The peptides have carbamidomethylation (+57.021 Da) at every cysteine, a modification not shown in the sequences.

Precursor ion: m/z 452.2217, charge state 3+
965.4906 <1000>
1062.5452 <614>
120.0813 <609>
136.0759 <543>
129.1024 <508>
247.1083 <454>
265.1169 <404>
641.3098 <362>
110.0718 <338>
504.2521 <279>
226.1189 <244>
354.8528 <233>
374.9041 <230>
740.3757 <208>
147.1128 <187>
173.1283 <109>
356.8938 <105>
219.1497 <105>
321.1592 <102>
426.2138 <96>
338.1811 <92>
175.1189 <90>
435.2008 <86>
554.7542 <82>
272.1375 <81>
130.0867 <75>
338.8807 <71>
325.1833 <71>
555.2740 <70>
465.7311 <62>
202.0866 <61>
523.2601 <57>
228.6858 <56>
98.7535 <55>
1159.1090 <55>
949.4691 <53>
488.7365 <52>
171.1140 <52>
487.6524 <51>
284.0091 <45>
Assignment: EYPPQVHGNTGR (firm)
Mods: none
Elemental formula: C58H87N19O19
Mass error: +0.5 ppm
Explained intensity: 56%
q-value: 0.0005
Organism: Sordaria macrospora
Precursor neutral mass: 1353.643 Da
Assignments: imm(H) at 110.0718, imm(Y) at 136.0759, y1 at 175.1189, int. PQ at 226.1189, a2 at 265.1169, y6++ at 321.1592, y10+++ at 354.8528, y5 at 504.2521, y10-NH3++ at 523.2601, y6 at 641.3098, y7 at 740.3757, y9 at 965.4906, y10 at 1062.5452

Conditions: The sample material stems from Sordaria macrospora. Conditions of this sample: material: mycelium; medium: biomalt maize medium (BMM), liquid; time: 3 days growth; extract: anti-TagRFP-T pulldown, in-gel tryptic digest. The proteins were cleaved with trypsin. Instrument = Q Exactive HF. Processing: isotope clusters collapsed and converted to charge 1; other peaks left as measured.